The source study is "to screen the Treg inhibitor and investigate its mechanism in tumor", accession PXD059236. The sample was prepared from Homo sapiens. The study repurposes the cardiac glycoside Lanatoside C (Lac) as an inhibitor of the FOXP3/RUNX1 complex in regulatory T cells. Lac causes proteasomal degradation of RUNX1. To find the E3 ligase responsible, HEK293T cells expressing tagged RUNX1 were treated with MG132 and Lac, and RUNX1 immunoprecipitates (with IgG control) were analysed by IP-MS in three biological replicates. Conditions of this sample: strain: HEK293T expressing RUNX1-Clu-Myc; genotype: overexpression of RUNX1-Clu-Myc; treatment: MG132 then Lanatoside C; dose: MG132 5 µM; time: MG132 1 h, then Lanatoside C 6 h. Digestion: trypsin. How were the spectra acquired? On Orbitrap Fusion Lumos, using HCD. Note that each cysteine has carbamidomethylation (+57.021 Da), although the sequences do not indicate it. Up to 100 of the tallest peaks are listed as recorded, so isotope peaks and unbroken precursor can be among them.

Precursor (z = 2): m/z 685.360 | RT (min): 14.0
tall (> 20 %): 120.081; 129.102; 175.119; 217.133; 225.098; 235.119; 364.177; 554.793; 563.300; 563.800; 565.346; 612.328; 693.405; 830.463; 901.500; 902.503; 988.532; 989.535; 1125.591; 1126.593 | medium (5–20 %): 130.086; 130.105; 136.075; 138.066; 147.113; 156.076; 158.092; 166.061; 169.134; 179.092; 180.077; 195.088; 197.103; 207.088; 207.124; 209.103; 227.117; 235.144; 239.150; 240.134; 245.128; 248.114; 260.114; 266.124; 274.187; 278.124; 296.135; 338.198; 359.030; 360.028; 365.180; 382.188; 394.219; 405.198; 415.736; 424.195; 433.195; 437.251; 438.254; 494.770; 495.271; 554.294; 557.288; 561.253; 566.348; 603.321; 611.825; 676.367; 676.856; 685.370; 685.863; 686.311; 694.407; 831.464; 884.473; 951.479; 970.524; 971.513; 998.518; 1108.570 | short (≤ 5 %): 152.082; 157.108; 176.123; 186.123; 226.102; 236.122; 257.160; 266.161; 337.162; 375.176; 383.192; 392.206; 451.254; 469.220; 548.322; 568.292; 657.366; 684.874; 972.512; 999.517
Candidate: FPHSAHQKYVR [99%]
Modifications: none
Theoretical neutral mass: 1368.7051 Da
Bond coverage: 10 of 10
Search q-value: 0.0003
Species: Homo sapiens
Observed mass: 1368.705 Da
Order not shown by the fragments: none
Matched peaks:
F immonium	120.081
Y immonium	136.075
y1-H2O	157.108
y1-NH3	158.092
y1	175.119
y1 iso1	176.123
int HS-CO	197.103
int HS-H2O	207.088
int PH-CO	207.124
int AH	209.103
a2	217.133
int HS	225.098
int HS iso1	226.102
b2-H2O	227.117
int PH	235.119
int PH iso1	236.122
b2	245.128
y2-NH3	257.160
int HQ	266.124
y2	274.187
int HSA-H2O	278.124
int HSA	296.135
int AHQ	337.162
b3-H2O	364.177
b3-H2O iso1	365.180
b3	382.188
b3 iso1	383.192
int HQK	394.219
y6^2	415.736
int SAHQ	424.195
int HSAH	433.195
y3	437.251
y3 iso1	438.254
y7^2	451.254
b4	469.220
y8^2	494.770
y8^2 iso1	495.271
y4-NH3	548.322
y9-H2O^2	554.294
y9-H2O^2 iso1	554.793
y9^2	563.300
y9^2 iso1	563.800
y4	565.346
y4 iso1	566.348
y10^2	611.825
y10^2 iso1	612.328
y5	693.405
y5 iso1	694.407
y6	830.463
y6 iso1	831.464
y7-NH3	884.473
y7	901.500
y7 iso1	902.503
y8-H2O	970.524
y8-NH3	971.513
y8-NH3 iso1	972.512
y8	988.532
y8 iso1	989.535
y9-NH3	1108.570
y9	1125.591
y9 iso1	1126.593